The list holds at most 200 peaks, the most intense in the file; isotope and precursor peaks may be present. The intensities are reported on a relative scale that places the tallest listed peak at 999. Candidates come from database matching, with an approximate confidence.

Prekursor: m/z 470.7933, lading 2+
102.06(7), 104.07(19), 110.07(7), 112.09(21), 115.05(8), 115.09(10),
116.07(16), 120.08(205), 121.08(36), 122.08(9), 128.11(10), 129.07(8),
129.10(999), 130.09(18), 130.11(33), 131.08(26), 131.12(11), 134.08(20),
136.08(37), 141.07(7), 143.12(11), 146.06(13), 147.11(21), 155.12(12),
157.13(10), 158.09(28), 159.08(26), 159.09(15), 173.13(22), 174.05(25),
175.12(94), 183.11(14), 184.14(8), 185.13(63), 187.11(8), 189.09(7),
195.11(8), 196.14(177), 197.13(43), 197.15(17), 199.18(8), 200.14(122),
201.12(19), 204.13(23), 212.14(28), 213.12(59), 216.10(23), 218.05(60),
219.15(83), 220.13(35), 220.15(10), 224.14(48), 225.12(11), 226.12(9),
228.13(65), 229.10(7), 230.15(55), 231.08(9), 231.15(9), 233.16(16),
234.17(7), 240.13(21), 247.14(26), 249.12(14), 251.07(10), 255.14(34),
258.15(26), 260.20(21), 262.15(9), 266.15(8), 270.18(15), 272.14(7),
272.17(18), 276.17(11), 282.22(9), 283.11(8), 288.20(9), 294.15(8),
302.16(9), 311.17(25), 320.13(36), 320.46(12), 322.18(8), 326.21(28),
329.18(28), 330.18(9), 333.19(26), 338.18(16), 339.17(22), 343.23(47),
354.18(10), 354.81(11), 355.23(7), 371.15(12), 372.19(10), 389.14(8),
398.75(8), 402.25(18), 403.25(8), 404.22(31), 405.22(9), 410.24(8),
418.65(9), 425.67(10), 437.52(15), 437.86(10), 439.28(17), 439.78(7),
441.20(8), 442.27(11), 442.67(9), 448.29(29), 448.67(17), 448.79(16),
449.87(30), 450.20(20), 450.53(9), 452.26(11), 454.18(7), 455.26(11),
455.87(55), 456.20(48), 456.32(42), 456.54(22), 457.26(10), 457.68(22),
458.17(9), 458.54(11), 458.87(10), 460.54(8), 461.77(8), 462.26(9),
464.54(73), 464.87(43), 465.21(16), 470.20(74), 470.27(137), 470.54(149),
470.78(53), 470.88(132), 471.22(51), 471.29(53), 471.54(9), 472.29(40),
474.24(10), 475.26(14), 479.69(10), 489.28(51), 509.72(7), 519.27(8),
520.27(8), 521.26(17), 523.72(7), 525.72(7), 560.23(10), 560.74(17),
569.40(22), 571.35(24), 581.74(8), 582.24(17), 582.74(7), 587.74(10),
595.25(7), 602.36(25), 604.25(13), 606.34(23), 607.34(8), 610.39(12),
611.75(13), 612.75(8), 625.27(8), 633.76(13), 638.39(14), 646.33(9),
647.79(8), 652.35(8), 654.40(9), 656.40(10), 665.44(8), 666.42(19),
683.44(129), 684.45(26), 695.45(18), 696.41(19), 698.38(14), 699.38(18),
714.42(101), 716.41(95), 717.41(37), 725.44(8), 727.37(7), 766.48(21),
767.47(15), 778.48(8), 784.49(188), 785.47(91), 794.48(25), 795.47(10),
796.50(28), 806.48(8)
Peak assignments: 129.10 = y_1-H2O, 130.09 = y_1-NH3, 130.11 = y_1-H2O M+1, 131.08 = a_1, 147.11 = y_1, 159.08 = b_1, 230.15 = a_2, 231.15 = a_2 M+1, 240.13 = b_2-H2O, 258.15 = b_2, 260.20 = y_2, 354.18 = b_3-H2O, 372.19 = b_3, 456.32 = y_4, 569.40 = y_5, 666.42 = y_6-NH3, 683.44 = y_6, 684.45 = y_6 M+1, 766.48 = a_7, 794.48 = b_7, 795.47 = b_7 M+1
Top hit: [Carbamidomethyl]-TVNIPVLK
Confidence: 40%
Close rivals: n/a

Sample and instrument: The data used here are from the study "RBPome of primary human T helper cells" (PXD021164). The sample was prepared from Homo sapiens. The study maps RNA-binding proteins (the RBPome) of primary T helper cells by UV crosslinking followed by oligo-dT RNA interactome capture and orthogonal organic phase separation. This human RNA interactome capture subset compares UV-crosslinked with non-crosslinked CD4+ T cell blasts cultured under TH0 conditions from separate donors, plus one induced regulatory T cell sample. UV crosslinking, oligo-dT capture, RNase A elution, acetone precipitation, urea denaturation, reduction/alkylation, Lys-C/trypsin digestion, C18 StageTip; EASY-nLC 1000, 50 cm C18 column, 100-min gradient, Q Exactive HF-X, DDA top 12 HCD, positive mode. Recorded for this sample: material: CD4+ T helper cells (TH0 culture); treatment: UV crosslinking; extract: oligo-dT RNA interactome capture eluate, RNase treated. Protein digestion was performed with trypsin. For these spectra the fragmentation method was HCD.